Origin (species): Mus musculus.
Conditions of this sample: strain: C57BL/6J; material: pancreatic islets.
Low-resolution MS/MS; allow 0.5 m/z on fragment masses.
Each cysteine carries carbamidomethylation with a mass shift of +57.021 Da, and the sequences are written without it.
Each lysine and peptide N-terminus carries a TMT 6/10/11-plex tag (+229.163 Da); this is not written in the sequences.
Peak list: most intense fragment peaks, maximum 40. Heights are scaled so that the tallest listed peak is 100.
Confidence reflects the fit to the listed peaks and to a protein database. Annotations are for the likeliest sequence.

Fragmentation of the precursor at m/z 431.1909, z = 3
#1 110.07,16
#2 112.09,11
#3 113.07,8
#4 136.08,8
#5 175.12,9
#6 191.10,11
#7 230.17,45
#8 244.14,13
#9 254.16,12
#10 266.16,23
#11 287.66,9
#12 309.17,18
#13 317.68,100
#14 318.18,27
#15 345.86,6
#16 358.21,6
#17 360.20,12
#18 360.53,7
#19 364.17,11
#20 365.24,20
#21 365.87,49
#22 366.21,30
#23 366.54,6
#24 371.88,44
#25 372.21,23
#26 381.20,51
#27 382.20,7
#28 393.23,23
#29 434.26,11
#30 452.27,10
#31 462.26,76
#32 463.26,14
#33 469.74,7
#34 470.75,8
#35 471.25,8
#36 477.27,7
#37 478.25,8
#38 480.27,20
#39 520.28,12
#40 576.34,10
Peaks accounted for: {"110.07": "immonium H", "136.08": "immonium Y", "175.12": "y1", "244.14": "y2-98", "317.68": "b5^3+ or y5-98^2+", "318.18": "y4^2+", "365.24": "a1", "366.54": "y5^2+", "381.20": "y3-98", "382.20": "y3-98 isotope", "393.23": "b1", "462.26": "b2-98", "463.26": "b2-98 isotope"}
Rank 1: YS(ph)PRHS(ph)R (prob. 99%)
PTMs: phosphorylation on S2 and phosphorylation on S6
Formula: C46[13C]4H81N16[15N]O19P2
Monoisotopic mass: 1290.5474 Da
Error: +2.7 ppm
Bonds covered: 4 of 6
Protein: Serine/arginine-rich splicing factor 1 (Srsf1, Q6PDM2)
Taxon: Mus musculus